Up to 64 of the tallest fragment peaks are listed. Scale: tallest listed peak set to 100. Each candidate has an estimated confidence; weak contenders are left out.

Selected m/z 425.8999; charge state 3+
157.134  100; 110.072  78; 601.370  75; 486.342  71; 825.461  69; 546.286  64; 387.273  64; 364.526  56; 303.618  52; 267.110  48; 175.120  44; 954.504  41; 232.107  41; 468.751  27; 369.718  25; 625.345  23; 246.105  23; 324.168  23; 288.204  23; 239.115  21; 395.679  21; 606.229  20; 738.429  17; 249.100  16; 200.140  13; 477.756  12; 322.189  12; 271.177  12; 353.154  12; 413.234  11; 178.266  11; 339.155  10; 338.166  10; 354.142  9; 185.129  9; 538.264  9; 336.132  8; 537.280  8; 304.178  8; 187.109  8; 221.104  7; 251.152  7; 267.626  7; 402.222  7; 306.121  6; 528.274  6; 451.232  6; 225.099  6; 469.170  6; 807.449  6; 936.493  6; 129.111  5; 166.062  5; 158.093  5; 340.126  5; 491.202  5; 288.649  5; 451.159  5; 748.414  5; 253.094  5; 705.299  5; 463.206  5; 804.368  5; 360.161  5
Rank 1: AIHESHDVVIR, 99%
Modifications: none; Formula: C55H90N18O17; Precursor error: +3.7 ppm; Protein: Probable ferredoxin reductase protein (RHE_CH01347, Q2KAI5); Protein's organism: Rhizobium etli; Residues whose order the peaks leave open: none
Interpreted peaks:
Imm-H	110.072
a2	157.134
y1-NH3	158.093
y1	175.120
b2	185.129
int(SH)	225.099
int(HE-CO)	239.115
int(HE-H2O)	249.100
int(IH)	251.152
int(HD)	253.094
int(HE)	267.110
y2-NH3	271.177
y2	288.204
b3-H2O	304.178
b3	322.189
int(HES-H2O)	336.132
b6++	338.166
int(SHD)	340.126
int(HES)	354.142
y9+++	364.526
y6++	369.718
y3	387.273
b7++	395.679
y10+++	402.222
y7++	413.234
b4	451.232
y8-H2O++	468.751
int(ESHD)	469.170
y8++	477.756
y4	486.342
int(HESH)	491.202
y9-H2O++	537.280
b5	538.264
y9++	546.286
y5	601.370
y6	738.429
y7-H2O	807.449
y7	825.461
y8-H2O	936.493
y8	954.504

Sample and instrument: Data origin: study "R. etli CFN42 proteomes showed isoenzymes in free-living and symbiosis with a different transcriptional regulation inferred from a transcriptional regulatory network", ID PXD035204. The specimen is from Rhizobium etli CFN 42. Experimental condition: strain: CFN42; material: bacteroids from root nodules; setting: symbiosis with Phaseolus vulgaris; time: 18 days post-inoculation. Protease: trypsin. Data were collected with HCD fragmentation on LTQ.